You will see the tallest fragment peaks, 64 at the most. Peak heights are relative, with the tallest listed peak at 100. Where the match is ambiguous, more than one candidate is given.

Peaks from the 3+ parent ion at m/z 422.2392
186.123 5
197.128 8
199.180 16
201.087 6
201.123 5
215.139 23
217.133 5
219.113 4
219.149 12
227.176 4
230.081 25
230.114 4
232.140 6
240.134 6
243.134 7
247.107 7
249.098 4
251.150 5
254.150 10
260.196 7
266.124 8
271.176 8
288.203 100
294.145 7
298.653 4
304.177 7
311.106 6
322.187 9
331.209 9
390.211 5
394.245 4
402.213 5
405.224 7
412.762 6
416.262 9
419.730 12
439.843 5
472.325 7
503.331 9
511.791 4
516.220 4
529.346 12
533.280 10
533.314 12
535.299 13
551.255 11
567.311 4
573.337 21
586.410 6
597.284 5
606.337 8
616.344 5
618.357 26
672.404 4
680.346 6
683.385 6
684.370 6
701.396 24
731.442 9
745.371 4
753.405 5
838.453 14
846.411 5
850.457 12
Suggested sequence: LEALHQGLDIR (99%)
Mods: none
Formula: C55H93N17O17
Calculated monoisotopic mass: 1263.6935 Da
Precursor error: +1.8 ppm
Source protein: Cell division protein FtsX (CT0315, Q8KFL1)
Observed mass: 1263.696 Da
Fragment assignments: 288.203 = y2+, 701.396 = y6+, 215.139 = a2+, 573.337 = y5+, 838.453 = y7+, 419.730 = y7++, 322.187 = int ALH, 271.176 = y2-NH3+, 243.134 = b2+, 684.370 = y6-NH3+, 683.385 = y6-H2O+, 567.311 = y10-H2O++, 511.791 = y9++

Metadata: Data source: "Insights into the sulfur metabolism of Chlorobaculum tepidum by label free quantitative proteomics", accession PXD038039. Sample species: Chlorobaculum tepidum TLS. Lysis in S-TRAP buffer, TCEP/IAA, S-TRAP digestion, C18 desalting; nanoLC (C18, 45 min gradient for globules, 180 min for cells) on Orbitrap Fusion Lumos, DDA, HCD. The sample: material: whole cell lysate; time: 20 hours post incubation. The protein sample was treated with trypsin for digestion. Fragmentation = HCD.